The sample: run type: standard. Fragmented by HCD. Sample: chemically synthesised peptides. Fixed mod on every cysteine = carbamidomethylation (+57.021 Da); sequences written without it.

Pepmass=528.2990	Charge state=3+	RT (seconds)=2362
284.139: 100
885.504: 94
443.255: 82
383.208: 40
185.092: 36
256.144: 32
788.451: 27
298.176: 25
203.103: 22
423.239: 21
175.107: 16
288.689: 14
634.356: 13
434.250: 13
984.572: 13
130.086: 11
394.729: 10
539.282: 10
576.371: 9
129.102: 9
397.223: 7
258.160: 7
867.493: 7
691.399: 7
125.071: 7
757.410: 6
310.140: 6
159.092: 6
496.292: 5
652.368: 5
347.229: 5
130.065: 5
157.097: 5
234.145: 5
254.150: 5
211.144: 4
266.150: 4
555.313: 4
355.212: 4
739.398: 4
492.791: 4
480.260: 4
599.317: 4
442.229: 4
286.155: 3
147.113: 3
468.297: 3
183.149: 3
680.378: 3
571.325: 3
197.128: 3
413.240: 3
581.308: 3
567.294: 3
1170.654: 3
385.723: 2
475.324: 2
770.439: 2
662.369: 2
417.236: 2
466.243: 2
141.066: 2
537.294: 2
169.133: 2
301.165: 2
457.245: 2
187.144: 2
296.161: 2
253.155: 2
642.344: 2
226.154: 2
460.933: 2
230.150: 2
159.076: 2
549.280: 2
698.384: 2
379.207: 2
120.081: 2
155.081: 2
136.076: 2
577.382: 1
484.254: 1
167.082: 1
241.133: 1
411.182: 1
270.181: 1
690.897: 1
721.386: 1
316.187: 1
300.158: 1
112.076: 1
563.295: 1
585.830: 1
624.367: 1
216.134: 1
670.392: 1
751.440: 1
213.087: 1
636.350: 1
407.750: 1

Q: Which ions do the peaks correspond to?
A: 147.113 y1+, 234.145 y2+, 347.229 y3+, 475.324 y4+, 576.371 y5+, 288.689 y5++, 691.399 y6+, 788.451 y7+, 394.729 y7++, 885.504 y8+, 443.255 y8++, 984.572 y9+, 492.791 y9++, 1170.654 y10+, 585.830 y10++, 634.356 y11++, 423.239 y11+++, 690.897 y12++, 460.933 y12+++, 203.103 b2+, 316.187 b3+, 413.240 b4+, 599.317 b5+, 698.384 b6+, 129.102 y1-H2O+, 130.086 y1-NH3+, 216.134 y2-H2O+, 770.439 y7-H2O+, 385.723 y7-H2O++, 867.493 y8-H2O+, 434.250 y8-H2O++, 185.092 b2-H2O+, 298.176 b3-H2O+, 581.308 b5-H2O+, 680.378 b6-H2O+, 175.107 a2+, 571.325 a5+, 670.392 a6+, 169.133 internal VP-CO, 183.149 internal LP-CO, 197.128 internal VP, 211.144 internal LP, 213.087 internal PD, 230.150 internal TK, 256.144 internal PW-CO, 258.160 internal WV-CO, 284.139 internal PW, 286.155 internal WV, 310.140 internal PPD, 383.208 internal PWV, 397.223 internal LPW, 442.229 internal PDTK, 480.260 internal PWVP, 496.292 internal LPWV, 539.282 internal PPDTK, 555.313 internal PDTKL, 642.344 internal PDTKLS, 652.368 internal PPDTKL, 159.092 imm(W)

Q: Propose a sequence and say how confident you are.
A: TTLPWVPPDTKLSK
Match probability: 0.99
Next best: n/a